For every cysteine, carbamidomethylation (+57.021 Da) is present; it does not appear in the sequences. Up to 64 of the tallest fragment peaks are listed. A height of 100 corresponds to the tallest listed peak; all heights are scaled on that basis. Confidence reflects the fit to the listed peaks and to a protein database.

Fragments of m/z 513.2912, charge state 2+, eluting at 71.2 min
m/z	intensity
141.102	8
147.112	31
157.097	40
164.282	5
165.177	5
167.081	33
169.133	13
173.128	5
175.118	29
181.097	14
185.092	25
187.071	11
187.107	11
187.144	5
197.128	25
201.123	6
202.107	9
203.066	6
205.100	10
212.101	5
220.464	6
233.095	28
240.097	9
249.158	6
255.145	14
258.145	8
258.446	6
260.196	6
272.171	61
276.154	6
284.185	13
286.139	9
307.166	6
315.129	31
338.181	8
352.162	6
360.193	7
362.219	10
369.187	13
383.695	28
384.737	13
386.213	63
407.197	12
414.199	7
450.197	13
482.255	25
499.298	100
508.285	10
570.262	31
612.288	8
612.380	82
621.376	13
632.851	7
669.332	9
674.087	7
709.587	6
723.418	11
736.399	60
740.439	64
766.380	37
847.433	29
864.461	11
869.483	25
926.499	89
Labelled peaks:
157.097: b2
175.118: y1
187.071: int. GE
212.101: int. NP
255.145: y2-NH3
258.145: a3
272.171: y2
286.139: b3
315.129: int. GEQ
369.187: y3-NH3
386.213: y3
414.199: b4
499.298: y4
612.380: y5
723.418: y6-NH3
736.399: b7-H2O
740.439: y6
869.483: y7
926.499: y8
Candidate sequences:
#1 VGEQLLNPR, 99%
Mass error: +1.3 ppm; Share of listed intensity explained: 55%; Backbone bonds with an ion: 8 of 8; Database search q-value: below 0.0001; Stretches of unproven order: none

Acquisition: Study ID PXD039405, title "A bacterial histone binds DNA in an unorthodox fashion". Experimental condition: organism: Bdellovibrio bacteriovorus; material: cells; extract: whole cell extract; method: Q Exactive, HCD, 120 min gradient. Digestion enzyme: trypsin. The technique used to fragment the peptides was HCD.